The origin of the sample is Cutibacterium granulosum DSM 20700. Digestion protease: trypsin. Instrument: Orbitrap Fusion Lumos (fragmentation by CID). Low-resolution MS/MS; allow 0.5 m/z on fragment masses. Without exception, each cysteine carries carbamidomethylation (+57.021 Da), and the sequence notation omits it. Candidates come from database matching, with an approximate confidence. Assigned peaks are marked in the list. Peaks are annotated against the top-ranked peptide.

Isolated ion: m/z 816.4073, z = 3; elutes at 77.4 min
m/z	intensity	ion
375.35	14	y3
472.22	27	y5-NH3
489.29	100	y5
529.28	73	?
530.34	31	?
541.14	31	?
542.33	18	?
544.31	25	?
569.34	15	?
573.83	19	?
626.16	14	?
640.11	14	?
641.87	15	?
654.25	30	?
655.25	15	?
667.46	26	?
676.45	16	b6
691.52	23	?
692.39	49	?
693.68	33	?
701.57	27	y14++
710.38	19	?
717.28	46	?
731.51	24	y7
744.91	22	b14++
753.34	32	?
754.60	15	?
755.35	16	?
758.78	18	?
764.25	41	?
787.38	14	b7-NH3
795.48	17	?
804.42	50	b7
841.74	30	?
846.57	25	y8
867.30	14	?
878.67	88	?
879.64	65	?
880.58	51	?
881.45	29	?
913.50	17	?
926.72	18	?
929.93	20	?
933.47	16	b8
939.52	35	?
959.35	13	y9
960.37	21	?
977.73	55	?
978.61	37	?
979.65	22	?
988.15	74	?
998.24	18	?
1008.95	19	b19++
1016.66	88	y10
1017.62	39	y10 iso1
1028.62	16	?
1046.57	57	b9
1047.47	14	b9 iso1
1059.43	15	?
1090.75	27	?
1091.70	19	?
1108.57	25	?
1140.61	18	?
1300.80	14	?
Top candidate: SLCTDVQEIGQSIGLDLEGGSLR - 90%
Modifications: only the fixed ones
Calculated mass: 2446.2010 Da
Precursor error: -0.4 ppm
Matched intensity: 29%
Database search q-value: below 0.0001
Organism: Cutibacterium granulosum
Measured neutral mass: 2446.200 Da
Order taken from the database: S1-V6, G10-I13, L17-E18, S21-R23